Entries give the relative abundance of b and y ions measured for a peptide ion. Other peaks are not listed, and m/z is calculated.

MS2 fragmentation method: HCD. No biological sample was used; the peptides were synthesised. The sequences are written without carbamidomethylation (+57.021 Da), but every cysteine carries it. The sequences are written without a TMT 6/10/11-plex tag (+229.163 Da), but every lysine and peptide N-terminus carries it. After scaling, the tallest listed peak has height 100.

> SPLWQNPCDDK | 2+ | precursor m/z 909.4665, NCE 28
317.202 88 "b1";
376.276 100 "y1";
414.255 3 "b2";
432.210 3 "y5^2";
489.232 2 "y6^2";
491.303 63 "y2";
527.339 35 "b3";
606.330 7 "y3";
646.301 4 "y8^2";
713.418 27 "b4";
751.369 47 "y10^2";
766.360 4 "y4";
841.477 26 "b5";
863.413 60 "y5";
955.520 28 "b6";
977.456 24 "y6";
1105.515 9 "y7";
1291.594 6 "y8";
1327.630 7 "b9";
1442.657 4 "b10";
1501.731 5 "y10"

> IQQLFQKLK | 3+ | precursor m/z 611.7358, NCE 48
343.254 100 "b1";
376.276 99 "y1";
423.812 6 "y3^2";
471.313 79 "b2";
487.842 10 "y4^2";
489.360 60 "y2";
561.376 9 "y5^2";
599.371 87 "b3";
617.918 8 "y6^2";
672.924 7 "b7^2";
681.947 5 "y7^2";
712.456 43 "b4";
729.466 3 "b8^2";
745.977 5 "y8^2";
846.618 9 "y3";
859.524 21 "b5";
974.676 7 "y4";
987.582 16 "b6";
1121.745 9 "y5";
1234.829 3 "y6"

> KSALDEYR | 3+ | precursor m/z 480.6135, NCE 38
175.119 41 "y1";
294.218 7 "b1^2";
337.734 9 "b2^2";
338.182 84 "y2";
373.252 17 "b3^2";
429.794 10 "b4^2";
467.225 29 "y3";
487.308 100 "b5^2";
551.829 37 "b6^2";
582.252 3 "y4";
633.361 6 "b7^2";
695.336 3 "y5";
766.373 2 "y6";
853.405 5 "y7";
973.608 1 "b5"

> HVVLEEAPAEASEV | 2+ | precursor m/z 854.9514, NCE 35
118.086 2 "y1";
247.129 4 "y2";
334.161 4 "y3";
367.229 30 "b1";
466.298 50 "b2";
504.290 44 "b7^2";
552.816 11 "b8^2";
565.366 64 "b3";
588.335 6 "b9^2";
652.856 3 "b10^2";
678.450 41 "b4";
702.330 8 "y7";
807.493 40 "b5";
936.535 77 "b6";
1007.572 100 "b7";
1104.625 2 "b8";
1175.662 7 "b9";
1304.705 5 "b10";
1375.742 1 "b11"